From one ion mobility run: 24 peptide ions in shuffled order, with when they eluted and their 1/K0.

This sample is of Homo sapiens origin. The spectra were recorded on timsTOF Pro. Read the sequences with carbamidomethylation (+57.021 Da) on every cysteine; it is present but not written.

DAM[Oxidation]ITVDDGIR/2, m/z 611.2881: 41.4 min, 1/K0 0.907
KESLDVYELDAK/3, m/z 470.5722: 44.6 min, 1/K0 0.785
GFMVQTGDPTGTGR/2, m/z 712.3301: 43.0 min, 1/K0 0.955
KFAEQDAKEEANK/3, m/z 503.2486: 13.8 min, 1/K0 0.800
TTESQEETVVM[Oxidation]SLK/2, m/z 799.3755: 45.6 min, 1/K0 1.086
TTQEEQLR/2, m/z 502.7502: 14.4 min, 1/K0 0.834
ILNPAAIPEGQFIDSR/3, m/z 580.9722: 72.1 min, 1/K0 0.817
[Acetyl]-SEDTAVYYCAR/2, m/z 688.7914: 34.9 min, 1/K0 0.954
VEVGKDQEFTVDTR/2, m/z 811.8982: 38.1 min, 1/K0 1.068
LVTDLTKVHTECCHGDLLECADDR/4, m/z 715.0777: 51.1 min, 1/K0 0.937
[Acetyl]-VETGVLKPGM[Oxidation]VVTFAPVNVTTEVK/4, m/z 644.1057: 63.1 min, 1/K0 0.956
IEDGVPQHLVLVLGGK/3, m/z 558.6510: 68.3 min, 1/K0 0.848
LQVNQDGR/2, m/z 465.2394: 16.8 min, 1/K0 0.804
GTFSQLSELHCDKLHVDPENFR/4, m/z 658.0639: 59.7 min, 1/K0 0.940
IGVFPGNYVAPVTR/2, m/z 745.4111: 66.7 min, 1/K0 1.015
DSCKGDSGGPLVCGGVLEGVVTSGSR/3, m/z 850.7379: 66.7 min, 1/K0 0.975
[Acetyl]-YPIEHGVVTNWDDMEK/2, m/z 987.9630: 64.4 min, 1/K0 1.182
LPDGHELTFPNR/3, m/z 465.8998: 45.9 min, 1/K0 0.776
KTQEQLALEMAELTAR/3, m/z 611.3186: 63.6 min, 1/K0 0.880
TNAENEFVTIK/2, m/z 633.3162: 44.3 min, 1/K0 0.928
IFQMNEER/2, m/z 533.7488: 34.5 min, 1/K0 0.899
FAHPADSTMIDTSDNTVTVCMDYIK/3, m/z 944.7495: 69.4 min, 1/K0 1.039
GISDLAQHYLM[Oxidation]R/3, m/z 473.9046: 57.7 min, 1/K0 0.796
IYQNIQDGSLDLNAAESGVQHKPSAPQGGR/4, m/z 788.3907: 50.2 min, 1/K0 0.982